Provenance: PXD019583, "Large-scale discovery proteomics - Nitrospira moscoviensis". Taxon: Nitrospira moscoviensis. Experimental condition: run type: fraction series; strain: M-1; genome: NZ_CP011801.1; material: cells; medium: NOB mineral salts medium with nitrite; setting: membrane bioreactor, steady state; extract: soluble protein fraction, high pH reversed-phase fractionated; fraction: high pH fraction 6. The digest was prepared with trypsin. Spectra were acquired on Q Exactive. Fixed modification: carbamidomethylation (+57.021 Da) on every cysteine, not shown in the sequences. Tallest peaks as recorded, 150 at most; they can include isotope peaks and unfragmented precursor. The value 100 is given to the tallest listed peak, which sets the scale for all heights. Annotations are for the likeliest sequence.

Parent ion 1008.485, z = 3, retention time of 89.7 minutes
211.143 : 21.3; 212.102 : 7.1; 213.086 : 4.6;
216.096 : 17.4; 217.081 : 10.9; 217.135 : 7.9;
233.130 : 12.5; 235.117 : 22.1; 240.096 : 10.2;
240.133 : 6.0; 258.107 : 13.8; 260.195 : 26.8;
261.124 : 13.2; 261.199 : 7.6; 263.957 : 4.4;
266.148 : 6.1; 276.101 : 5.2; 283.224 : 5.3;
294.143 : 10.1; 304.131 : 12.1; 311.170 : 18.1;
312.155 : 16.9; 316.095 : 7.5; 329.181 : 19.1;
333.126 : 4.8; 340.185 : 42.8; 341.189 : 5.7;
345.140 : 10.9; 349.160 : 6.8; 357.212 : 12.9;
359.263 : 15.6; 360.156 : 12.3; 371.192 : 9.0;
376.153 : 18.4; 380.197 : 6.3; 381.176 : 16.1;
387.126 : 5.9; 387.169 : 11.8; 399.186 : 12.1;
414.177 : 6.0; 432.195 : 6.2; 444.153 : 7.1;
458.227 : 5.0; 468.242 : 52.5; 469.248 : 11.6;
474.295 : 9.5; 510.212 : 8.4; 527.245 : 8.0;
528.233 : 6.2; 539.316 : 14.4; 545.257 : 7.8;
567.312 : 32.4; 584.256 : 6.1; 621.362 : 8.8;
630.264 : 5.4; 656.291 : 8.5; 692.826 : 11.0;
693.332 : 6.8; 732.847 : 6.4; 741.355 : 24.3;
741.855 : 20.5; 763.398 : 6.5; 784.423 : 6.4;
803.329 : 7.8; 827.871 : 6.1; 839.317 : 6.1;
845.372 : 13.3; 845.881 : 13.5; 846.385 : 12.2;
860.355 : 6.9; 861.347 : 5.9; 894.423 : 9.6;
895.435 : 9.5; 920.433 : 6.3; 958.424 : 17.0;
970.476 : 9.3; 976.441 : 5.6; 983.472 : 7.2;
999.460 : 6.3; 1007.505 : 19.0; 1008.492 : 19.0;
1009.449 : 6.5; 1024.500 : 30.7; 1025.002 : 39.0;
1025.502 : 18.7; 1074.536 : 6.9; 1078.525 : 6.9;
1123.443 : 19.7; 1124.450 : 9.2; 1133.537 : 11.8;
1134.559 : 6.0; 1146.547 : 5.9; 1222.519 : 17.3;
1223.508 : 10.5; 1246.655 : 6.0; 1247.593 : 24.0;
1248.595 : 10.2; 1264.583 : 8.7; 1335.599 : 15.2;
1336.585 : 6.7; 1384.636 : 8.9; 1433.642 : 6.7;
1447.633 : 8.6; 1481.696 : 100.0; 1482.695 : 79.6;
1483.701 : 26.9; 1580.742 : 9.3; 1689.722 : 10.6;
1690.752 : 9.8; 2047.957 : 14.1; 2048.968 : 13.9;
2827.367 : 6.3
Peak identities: 260.195 y2 | 359.263 y3 | 474.295 y4 | 621.362 y5 | 784.423 y6 | 970.476 y8 | 1133.537 y9 | 1247.593 y10 | 1384.636 y11 | 692.826 y11 2+ | 1481.696 y12 | 741.355 y12 2+ | 1580.742 y13 | 1024.500 y17 2+ | 216.096 b2 | 329.181 b3 | 545.257 b5 | 976.441 b9 | 732.847 y12-NH3 2+ | 311.170 b3-H2O | 312.155 b3-NH3 | 399.186 b4-NH3 | 527.245 b5-H2O | 528.233 b5-NH3 | 656.291 b6-NH3 | 803.329 b7-NH3 | 860.355 b8-NH3 | 958.424 b9-H2O | 304.131 internal M[Oxidation]GV | 340.185 internal PLE | 345.140 internal SEQ | 349.160 internal PHN | 371.192 internal LEQ | 468.242 internal PLEQ | 567.312 internal PLEQV | 261.199 y2 isotope | 341.189 internal PLE isotope | 469.248 internal PLEQ isotope | 693.332 y11 2+ isotope | 741.855 y12 2+ isotope | 1025.002 y17 2+ isotope | 1025.502 y17 2+ 2nd isotope | 1248.595 y10 isotope | 1482.695 y12 isotope | 1483.701 y12 2nd isotope
Top hit: QSLSEQM[Oxidation]GVPLEQVPHNYGEYFDVLK - very high
Modified residues: oxidation on M7
Formula: C135H203N33O44S
Explained intensity: 57%
Cleavages seen: 15 of 25
Protein match: Uncharacterized protein (NITMOv2_4221, A0A0K2GI29)
Protein's organism: Nitrospira moscoviensis
Order taken from the database: Q1-S2, S4-E5, Q6-V9, P10-Q13, G19-E20, L25-K26